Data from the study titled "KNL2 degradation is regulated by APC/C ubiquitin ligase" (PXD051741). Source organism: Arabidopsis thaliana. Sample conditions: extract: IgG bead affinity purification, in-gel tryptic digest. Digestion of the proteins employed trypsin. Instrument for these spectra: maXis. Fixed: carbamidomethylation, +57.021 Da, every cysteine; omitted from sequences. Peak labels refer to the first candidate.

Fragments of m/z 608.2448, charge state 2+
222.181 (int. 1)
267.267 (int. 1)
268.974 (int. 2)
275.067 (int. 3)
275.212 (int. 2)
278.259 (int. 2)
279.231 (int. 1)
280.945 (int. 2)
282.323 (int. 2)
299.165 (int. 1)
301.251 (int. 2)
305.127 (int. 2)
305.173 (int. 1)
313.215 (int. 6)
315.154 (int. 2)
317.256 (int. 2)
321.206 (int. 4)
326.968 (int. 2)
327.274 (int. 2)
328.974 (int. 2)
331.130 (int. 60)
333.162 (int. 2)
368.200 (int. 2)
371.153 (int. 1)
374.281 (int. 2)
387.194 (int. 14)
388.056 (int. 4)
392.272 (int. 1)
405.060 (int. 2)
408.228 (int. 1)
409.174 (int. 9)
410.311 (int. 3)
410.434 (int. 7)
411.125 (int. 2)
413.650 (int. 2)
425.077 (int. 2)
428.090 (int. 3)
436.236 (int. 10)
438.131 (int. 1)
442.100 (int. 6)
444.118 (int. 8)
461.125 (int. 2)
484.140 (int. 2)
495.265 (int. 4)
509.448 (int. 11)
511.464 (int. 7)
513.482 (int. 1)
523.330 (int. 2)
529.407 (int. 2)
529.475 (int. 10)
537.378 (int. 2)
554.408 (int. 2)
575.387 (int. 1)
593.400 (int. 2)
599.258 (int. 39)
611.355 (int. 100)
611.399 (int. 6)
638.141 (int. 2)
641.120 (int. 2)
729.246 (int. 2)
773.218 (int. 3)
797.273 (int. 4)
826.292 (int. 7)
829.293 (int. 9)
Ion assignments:
- b3+, 387.194
- y6+, 829.293
Assignment: EKEM(ox)CESMR (confidence 45%) / EKEMCESM(ox)R (confidence 15%) / anything else (confidence 40%)
The site of the modification is ambiguous.
Measured neutral mass: 1214.475 Da